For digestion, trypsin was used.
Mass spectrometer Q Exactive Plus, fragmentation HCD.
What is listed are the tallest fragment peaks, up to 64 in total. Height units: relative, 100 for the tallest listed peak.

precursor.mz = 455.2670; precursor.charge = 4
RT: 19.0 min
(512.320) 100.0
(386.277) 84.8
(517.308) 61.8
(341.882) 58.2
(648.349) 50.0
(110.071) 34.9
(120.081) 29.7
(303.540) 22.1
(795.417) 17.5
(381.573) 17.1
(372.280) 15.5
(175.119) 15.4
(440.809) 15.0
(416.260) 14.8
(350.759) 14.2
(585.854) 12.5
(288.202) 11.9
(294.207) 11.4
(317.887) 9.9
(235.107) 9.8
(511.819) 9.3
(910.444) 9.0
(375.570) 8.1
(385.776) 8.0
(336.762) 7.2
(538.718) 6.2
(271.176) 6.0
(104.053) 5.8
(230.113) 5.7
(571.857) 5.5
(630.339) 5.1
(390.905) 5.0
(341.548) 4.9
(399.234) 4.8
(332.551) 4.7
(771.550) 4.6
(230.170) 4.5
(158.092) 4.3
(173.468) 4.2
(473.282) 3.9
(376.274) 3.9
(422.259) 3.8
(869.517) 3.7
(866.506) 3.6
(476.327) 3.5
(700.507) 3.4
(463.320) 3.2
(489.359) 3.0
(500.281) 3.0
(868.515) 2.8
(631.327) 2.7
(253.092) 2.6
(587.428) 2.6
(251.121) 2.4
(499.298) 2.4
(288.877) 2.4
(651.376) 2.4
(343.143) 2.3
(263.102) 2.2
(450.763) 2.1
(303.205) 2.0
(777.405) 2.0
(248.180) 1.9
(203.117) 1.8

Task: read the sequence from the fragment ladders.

The precursor, m/z 455.2670 with charge state 4+, has neutral mass 1817.039 Da.

y series, C-terminal residue first, counted from water plus a proton (19.018):
y1 175.119: +156.101 = R
y2 288.202: +113.083 = L/I
y3 416.260: +128.058 = Q
y4 517.308: +101.048 = T
y5 648.349: +131.041 = M
y6 795.417: +147.068 = F
y7 910.444: +115.027 = D
From the end of the y ladder to the whole peptide (MH+): 907.60 = residues not identified by this step

b ions: N-terminus first, starting mass one proton (1.007):
b1 587.428: +586.421 = K(+229.16) with the terminal +229.16
b2 700.507: +113.079 = L/I
b3 771.550: +71.043 = A

From b 771.550, y 910.444 and the neutral mass: 137.06 = H

The peptide in the match is [TMT6plex]-K[TMT6plex]LAHDFMTQIR, at 1817.039 Da by calculation. The steps do not tell L from I, so the letters chosen there are not shown by the ladders.

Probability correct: 99%
Fragment assignments:
104.053	immonium M
110.071	immonium H
120.081	immonium F
158.092	y1-17
175.119	y1
230.113	int TQ
230.170	whole tag
235.107	int DF-28
253.092	int HD
263.102	int DF
271.176	y2-17
288.202	y2
303.540	b4^3+
341.882	b5^3+
350.759	b2^2+
386.277	b3^2+
390.905	b6^3+
399.234	y3-17
416.260	y3
450.763	p-18^4+
499.298	y4-18
500.281	y4-17
512.320	b5^2+
517.308	y4
585.854	b6^2+
587.428	b1
630.339	y5-18
631.327	y5-17
648.349	y5
651.376	b7^2+
700.507	b2
771.550	b3
777.405	y6-18
795.417	y6
910.444	y7